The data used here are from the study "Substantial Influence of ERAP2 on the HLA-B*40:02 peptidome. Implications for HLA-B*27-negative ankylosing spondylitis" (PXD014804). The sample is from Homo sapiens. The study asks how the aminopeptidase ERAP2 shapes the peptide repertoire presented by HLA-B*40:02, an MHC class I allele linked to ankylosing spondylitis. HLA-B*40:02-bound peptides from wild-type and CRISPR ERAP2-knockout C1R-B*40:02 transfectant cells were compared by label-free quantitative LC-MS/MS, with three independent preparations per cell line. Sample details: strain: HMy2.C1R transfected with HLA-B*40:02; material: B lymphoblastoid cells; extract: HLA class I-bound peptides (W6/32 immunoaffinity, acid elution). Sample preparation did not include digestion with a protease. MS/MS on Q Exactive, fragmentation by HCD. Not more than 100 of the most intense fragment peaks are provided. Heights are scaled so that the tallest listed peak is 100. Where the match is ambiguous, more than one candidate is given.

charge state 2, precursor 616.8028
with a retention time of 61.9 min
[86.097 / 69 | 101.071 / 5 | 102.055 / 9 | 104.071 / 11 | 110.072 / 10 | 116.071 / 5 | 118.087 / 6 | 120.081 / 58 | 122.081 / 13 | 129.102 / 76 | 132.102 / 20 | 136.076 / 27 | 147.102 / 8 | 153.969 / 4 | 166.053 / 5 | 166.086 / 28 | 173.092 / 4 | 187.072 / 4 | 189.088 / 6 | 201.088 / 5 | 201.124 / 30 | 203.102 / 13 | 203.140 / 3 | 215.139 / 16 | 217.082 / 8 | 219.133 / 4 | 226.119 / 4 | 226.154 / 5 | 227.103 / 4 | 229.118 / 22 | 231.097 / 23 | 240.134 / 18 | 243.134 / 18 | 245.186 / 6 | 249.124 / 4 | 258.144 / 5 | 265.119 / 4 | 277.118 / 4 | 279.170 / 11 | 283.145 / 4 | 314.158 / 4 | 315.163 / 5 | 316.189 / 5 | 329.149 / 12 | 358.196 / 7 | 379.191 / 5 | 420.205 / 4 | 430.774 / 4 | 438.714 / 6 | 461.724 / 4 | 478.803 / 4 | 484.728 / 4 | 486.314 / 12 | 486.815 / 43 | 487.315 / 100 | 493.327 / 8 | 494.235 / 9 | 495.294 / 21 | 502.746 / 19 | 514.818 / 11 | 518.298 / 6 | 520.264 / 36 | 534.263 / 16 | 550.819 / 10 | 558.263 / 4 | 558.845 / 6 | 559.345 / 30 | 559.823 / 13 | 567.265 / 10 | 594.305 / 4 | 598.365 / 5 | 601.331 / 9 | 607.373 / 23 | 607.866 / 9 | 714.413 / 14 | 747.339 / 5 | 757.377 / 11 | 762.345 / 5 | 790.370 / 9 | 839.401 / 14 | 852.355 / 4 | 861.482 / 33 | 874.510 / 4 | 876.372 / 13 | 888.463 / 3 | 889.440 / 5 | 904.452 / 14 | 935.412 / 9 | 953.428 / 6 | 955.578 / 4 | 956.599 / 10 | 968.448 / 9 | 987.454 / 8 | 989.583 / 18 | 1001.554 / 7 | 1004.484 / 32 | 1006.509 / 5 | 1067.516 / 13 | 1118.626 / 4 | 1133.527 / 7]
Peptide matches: {"VEKERDFYF": 0.99}
Intensity explained: 26% | Cleavages seen: 6 of 8 | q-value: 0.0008 | Protein's organism: Homo sapiens | Observed mass: 1231.591 Da | Order taken from the database: K3-E4, R5-D6
Peak labels:
m/z 166.086: y1+
m/z 329.149: y2+
m/z 747.339: y5+
m/z 1004.484: y7+
m/z 502.746: y7++
m/z 1133.527: y8+
m/z 567.265: y8++
m/z 229.118: b2+
m/z 757.377: b6+
m/z 379.191: b6++
m/z 904.452: b7+
m/z 1067.516: b8+
m/z 534.263: b8++
m/z 987.454: y7-NH3+
m/z 494.235: y7-NH3++
m/z 558.263: y8-H2O++
m/z 201.124: a2+
m/z 102.055: imm. E
m/z 120.081: imm. F
m/z 136.076: imm. Y
Likely interfering peptide: IEKFIREPSL, 2+, precursor 616.36. Ions: y1+ 132.102, y2+ 219.133, b2+ 243.134, y3+ 316.189, b4+ 518.298, y5+ 601.331, y6+ 714.413, y7+ 861.482, y8+ 989.583, y9+ 1118.626